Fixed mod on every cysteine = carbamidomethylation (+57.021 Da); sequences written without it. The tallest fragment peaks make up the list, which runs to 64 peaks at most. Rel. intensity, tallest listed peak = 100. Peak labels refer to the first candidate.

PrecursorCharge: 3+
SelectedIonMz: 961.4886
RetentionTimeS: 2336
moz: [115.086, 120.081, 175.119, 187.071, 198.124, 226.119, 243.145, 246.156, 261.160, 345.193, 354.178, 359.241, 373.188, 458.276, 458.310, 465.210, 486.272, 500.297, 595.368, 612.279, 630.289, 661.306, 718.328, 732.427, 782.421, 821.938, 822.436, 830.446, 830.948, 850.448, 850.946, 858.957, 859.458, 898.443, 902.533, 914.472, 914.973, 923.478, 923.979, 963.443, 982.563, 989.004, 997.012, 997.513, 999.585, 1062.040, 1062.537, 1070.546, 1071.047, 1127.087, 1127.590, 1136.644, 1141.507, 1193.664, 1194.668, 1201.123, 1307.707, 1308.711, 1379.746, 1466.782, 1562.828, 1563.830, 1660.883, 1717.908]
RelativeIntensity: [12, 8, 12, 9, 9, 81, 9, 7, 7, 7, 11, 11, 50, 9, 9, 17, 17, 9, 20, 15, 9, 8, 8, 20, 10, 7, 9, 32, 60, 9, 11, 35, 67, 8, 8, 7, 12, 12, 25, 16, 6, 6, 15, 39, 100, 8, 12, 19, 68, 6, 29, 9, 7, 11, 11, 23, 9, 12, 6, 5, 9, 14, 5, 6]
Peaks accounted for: 175.119 = y1, 246.156 = y2, 359.241 = y3, 458.310 = y4, 595.368 = y5, 732.427 = y6, 902.533 = y8, 999.585 = y9, 500.297 = y9^2+, 1136.644 = y10, 1193.664 = y11, 1307.707 = y12, 1562.828 = y15, 830.446 = y16^2+, 858.957 = y17^2+, 923.478 = y18^2+, 997.012 = y19^2+, 1070.546 = y20^2+, 1127.087 = y21^2+, 187.071 = b2, 630.289 = b6, 982.563 = y9-17, 821.938 = y16-17^2+, 850.448 = y17-17^2+, 914.472 = y18-18^2+, 914.973 = y18-17^2+, 1062.040 = y20-17^2+, 465.210 = b5-18, 612.279 = b6-18, 198.124 = internal PQ-28, 226.119 = internal PQ, 261.160 = internal FI, 354.178 = internal GAPQ, 373.188 = internal PQF, 486.272 = internal PQFI, 120.081 = immonium F, 822.436 = y16-17^2+ isotope, 830.948 = y16^2+ isotope, 850.946 = y17-17^2+ isotope, 859.458 = y17^2+ isotope, 923.979 = y18^2+ isotope, 1062.537 = y20-17^2+ isotope, 1194.668 = y11 isotope, 1308.711 = y12 isotope, 1563.830 = y15 isotope
Match: EGAPQFIFFEGPPSANGHPGIHHVLAR
Confidence: almost certain
Not ruled out: none close
Elemental formula: C133H192N38O35 | Explained intensity: 75% | Bonds covered: 19 of 26 | Protein match: Isoleucine--tRNA ligase (ileS, A0AAD1BKA8) | Residues: 38-64 | Organism: Prevotella intermedia

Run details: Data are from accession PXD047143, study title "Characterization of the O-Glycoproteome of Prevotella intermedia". Sample source (organism): Prevotella intermedia ATCC 25611 = DSM 20706. Recorded for this sample: strain: ATCC 25611. Protease: trypsin. Fragment spectra were generated by HCD and measured on Orbitrap Fusion Lumos.